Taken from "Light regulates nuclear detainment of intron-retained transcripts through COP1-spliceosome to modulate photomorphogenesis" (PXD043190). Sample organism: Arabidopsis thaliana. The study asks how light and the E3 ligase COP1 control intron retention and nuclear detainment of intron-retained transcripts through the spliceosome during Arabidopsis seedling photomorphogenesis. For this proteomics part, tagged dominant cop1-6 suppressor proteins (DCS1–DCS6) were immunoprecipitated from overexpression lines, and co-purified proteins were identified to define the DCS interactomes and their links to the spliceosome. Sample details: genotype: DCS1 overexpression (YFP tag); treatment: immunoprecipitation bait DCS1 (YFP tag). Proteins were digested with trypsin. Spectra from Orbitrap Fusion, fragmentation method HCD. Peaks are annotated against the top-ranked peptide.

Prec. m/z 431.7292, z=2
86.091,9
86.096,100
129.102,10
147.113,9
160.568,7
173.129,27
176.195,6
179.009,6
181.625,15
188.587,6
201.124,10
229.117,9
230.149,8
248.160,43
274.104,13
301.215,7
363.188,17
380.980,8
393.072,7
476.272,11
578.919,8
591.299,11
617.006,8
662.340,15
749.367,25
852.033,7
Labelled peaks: 147.113 y1 +K, 248.160 y2 +T, 363.188 y3 +D, 476.272 y4 +I, 591.299 y5 +D, 662.340 y6 +A, 749.367 y7 +S, 201.124 b2 +LS, 129.102 y1-H2O, 230.149 y2-H2O, 173.129 a2, 229.117 internal DI, 274.104 internal SAD, 86.096 Imm-L/I
Ranked matches:
1. LSADIDTK (near certain, 99%)
Calculated monoisotopic mass: 861.4444 Da
Mass error: -0.6 ppm
Backbone bonds with an ion: 7 of 7
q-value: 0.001
Order not fixed by the main ion series: none